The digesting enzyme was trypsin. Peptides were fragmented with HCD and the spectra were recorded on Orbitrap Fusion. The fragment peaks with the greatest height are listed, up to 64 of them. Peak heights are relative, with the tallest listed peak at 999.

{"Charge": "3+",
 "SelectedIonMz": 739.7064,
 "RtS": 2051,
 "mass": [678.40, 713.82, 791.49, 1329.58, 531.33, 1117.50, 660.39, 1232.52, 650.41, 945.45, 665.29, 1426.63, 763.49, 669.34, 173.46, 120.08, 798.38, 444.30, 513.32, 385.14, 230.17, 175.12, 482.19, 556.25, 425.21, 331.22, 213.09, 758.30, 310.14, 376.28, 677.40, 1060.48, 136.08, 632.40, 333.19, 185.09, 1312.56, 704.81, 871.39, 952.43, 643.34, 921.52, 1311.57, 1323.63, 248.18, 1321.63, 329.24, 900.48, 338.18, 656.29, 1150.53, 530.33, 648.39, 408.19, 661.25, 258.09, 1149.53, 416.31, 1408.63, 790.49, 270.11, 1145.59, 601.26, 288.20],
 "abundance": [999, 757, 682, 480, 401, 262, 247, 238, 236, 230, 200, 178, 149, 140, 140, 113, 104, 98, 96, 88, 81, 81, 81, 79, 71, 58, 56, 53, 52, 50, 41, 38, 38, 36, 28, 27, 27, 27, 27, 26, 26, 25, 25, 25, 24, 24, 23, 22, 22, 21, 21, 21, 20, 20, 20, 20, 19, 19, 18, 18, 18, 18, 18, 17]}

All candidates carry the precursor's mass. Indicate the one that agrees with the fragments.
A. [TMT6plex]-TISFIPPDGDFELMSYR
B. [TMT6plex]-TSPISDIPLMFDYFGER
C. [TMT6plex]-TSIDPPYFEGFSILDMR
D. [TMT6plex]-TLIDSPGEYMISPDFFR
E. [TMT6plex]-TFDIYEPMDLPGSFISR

A, i.e. [TMT6plex]-TISFIPPDGDFELMSYR.

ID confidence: 99%
Identified fragments: immonium F 120.08, immonium Y 136.08, y1 175.12, int PD-CO 185.09, int PD 213.09, whole tag 230.17, int PDG 270.11, int PPD 310.14, b1 331.22, y2 338.18, int PDGD 385.14, y3-NH3 408.19, a2 416.31, y3 425.21, b2 444.30, int PPDGD 482.19, b3-H2O 513.32, b3 531.33, y4 556.25, a4 650.41, y11-H2O^2+ 656.29, b4-H2O 660.39, int PDGDFE 661.25, y11^2+ 665.29, y5 669.34, b4 678.40, y12-H2O^2+ 704.81, y12^2+ 713.82, a5 763.49, b5 791.49, y6 798.38, y7 945.45, y8 1060.48, y9 1117.50, y10 1232.52, y11-H2O 1311.57, y11-NH3 1312.56, y11 1329.58, y12-H2O 1408.63, y12 1426.63